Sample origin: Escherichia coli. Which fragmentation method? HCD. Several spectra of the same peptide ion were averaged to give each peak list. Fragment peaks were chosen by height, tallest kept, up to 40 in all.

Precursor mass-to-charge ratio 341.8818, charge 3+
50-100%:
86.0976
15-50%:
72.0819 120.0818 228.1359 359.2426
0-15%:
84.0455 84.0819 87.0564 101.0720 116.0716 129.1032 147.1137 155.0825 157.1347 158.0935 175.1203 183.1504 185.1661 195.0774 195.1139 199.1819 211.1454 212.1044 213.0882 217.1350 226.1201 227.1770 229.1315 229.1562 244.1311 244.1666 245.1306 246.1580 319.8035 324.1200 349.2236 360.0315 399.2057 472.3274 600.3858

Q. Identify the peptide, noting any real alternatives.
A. {"GGLVPGALLAR": 0.99}

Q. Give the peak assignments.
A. immonium V at 72.0819; immonium L/I at 86.0976; a2 at 87.0564; internal PG at 155.0825; y1-NH3 at 158.0935; y1 at 175.1203; internal LL-CO at 199.1819; internal PGA at 226.1201; internal LL at 227.1770; b3 at 228.1359; y2-NH3 at 229.1315; y2 at 246.1580; y7++ at 349.2236; y3 at 359.2426; y4 at 472.3274; y6 at 600.3858